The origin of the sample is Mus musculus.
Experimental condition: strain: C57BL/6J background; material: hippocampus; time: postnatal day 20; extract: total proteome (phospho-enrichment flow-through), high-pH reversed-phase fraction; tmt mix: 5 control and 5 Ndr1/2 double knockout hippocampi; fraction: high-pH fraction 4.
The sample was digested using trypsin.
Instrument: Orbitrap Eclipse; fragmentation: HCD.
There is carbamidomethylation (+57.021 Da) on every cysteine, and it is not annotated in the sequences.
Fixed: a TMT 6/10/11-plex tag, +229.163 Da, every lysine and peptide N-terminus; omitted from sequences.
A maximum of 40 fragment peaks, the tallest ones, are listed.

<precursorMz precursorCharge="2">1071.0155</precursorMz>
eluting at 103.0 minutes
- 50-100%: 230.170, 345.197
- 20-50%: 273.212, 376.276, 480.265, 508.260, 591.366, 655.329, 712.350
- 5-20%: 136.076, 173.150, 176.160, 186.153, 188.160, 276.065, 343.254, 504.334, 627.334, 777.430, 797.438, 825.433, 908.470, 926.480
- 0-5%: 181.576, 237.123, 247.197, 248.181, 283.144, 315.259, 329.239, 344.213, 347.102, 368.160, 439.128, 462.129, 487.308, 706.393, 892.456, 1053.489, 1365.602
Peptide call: DYFGLTYCDADSQK
Confidence: almost certain
Modifications: only the fixed ones
Formula: C89[13C]8H143N19[15N]2O31S
Calculated monoisotopic mass: 2140.0189 Da
Precursor error: -1.1 ppm
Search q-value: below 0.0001
From protein: Erythrocyte membrane protein band 4.1 like 1 (Epb41l1, E9PV14)
Protein positions: 136-149
Residues the ladder does not order: Y7-C8
Assigned peaks:
136.076 → immonium Y
230.170 → cleaved tag
276.065 → CD internal
345.197 → b1
347.102 → CDA internal
368.160 → YFG internal
376.276 → y1
439.128 → YCD internal
462.129 → CDAD internal
480.265 → a2
487.308 → y2-NH3
504.334 → y2
508.260 → b2
591.366 → y3
627.334 → a3
655.329 → b3
706.393 → y4
712.350 → b4
777.430 → y5
797.438 → a5
825.433 → b5
892.456 → y6
908.470 → b6-H2O
926.480 → b6